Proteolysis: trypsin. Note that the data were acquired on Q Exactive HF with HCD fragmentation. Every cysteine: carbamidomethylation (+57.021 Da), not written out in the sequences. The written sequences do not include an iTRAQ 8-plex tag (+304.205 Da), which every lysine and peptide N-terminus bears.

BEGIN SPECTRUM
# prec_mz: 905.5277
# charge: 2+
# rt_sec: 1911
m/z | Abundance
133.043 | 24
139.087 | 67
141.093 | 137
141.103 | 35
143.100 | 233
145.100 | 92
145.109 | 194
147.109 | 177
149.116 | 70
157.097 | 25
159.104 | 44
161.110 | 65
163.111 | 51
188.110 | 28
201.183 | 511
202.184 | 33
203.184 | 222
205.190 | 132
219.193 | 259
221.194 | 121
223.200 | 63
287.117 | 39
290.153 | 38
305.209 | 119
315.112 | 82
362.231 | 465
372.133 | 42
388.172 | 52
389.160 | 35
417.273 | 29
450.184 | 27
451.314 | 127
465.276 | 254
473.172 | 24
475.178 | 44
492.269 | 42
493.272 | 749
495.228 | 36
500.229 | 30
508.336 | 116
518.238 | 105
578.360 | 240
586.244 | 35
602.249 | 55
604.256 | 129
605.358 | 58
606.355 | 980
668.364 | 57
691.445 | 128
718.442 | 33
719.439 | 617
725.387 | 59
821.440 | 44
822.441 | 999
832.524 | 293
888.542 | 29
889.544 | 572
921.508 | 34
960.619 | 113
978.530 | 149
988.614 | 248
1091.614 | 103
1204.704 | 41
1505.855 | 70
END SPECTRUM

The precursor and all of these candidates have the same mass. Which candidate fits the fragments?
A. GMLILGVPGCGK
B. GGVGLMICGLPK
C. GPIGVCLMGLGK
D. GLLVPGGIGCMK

Best fit: A
Totals of matched b and y ions: 16 for A, 2 for B, 3 for C and 3 for D.

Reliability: 99%
Assigned peaks: 133.043 [immonium C(cam)] | 157.097 [int. GV] | 305.209 [whole tag] | 315.112 [int. PGC] | 362.231 [b_1] | 372.133 [int. PGCG] | 451.314 [y_1] | 465.276 [a_2] | 493.272 [b_2] | 508.336 [y_2] | 578.360 [a_3] | 606.355 [b_3] | 668.364 [y_3] | 691.445 [a_4] | 719.439 [b_4] | 725.387 [y_4] | 822.441 [y_5] | 832.524 [b_5] | 889.544 [b_6] | 921.508 [y_6] | 960.619 [a_7] | 978.530 [y_7] | 988.614 [b_7] | 1091.614 [y_8] | 1204.704 [y_9]